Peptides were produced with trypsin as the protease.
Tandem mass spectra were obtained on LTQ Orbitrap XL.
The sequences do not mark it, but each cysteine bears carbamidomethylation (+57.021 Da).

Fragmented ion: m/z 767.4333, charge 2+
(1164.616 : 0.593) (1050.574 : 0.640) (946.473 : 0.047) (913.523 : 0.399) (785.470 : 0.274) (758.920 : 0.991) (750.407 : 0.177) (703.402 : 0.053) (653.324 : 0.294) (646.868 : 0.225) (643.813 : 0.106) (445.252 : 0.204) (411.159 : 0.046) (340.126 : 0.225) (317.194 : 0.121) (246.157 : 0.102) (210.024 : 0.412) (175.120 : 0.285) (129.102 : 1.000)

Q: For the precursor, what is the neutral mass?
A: A neutral mass of 1532.852 Da follows from (m/z − 1.00728) × 2.

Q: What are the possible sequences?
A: GALKNHQNLIQAAR
ID confidence: 99%

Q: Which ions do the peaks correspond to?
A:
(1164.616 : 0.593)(y10) (1050.574 : 0.640)(y9) (946.473 : 0.047)(n/a) (913.523 : 0.399)(y8) (785.470 : 0.274)(y7) (758.920 : 0.991)(parent-NH3++) (750.407 : 0.177)(n/a) (703.402 : 0.053)(y12++) (653.324 : 0.294)(n/a) (646.868 : 0.225)(y11++) (643.813 : 0.106)(n/a) (445.252 : 0.204)(y4) (411.159 : 0.046)(n/a) (340.126 : 0.225)(n/a) (317.194 : 0.121)(y3) (246.157 : 0.102)(y2) (210.024 : 0.412)(n/a) (175.120 : 0.285)(y1) (129.102 : 1.000)(n/a)

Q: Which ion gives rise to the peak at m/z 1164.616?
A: The peak at m/z 1164.616 is y10: the last 10 residues (NHQNLIQAAR), charge 1+.

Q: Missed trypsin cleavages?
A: 1, namely after K4.

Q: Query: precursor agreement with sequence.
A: We calculate m/z 767.4341, so the error is -1.0 ppm.